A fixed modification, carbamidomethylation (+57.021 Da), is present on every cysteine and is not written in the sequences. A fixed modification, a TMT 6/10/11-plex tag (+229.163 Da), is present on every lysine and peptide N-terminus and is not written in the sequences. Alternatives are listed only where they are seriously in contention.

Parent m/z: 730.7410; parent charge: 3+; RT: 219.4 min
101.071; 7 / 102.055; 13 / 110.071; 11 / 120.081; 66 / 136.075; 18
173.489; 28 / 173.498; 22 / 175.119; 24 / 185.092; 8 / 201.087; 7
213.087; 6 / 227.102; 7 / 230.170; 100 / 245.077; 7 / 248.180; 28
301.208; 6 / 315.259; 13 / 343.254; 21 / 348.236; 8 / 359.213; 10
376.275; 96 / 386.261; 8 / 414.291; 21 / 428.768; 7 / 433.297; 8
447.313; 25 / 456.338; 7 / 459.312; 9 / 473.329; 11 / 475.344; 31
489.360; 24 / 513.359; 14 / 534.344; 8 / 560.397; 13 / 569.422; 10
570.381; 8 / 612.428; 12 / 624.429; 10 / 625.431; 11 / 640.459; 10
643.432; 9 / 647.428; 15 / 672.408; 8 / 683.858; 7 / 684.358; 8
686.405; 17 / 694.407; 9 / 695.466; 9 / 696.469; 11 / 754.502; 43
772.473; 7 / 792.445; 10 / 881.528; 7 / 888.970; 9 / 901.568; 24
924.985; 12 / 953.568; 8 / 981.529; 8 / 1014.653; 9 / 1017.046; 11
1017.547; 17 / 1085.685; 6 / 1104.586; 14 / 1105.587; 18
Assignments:
ion	m/z
y1	175.119
y12++	683.858
y16++	888.970
b1	343.254
b2	414.291
b4	624.429
b5	695.466
b7	881.528
a1	315.259
Imm-Q	101.071
Imm-E	102.055
Imm-Y	136.075
intact tag	230.170
y12++ M+1	684.358
Best hit: IAPLAEGALPYNLAELQR plus a sodium ion in place of a proton (+21.982 Da), site not determined [40%]

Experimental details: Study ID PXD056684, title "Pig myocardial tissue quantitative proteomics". The material is from Sus scrofa domesticus. Sample conditions: strain: Large White; material: myocardial tissue. The peptides come from proteins digested with trypsin. Spectra from Orbitrap Fusion, fragmentation method HCD.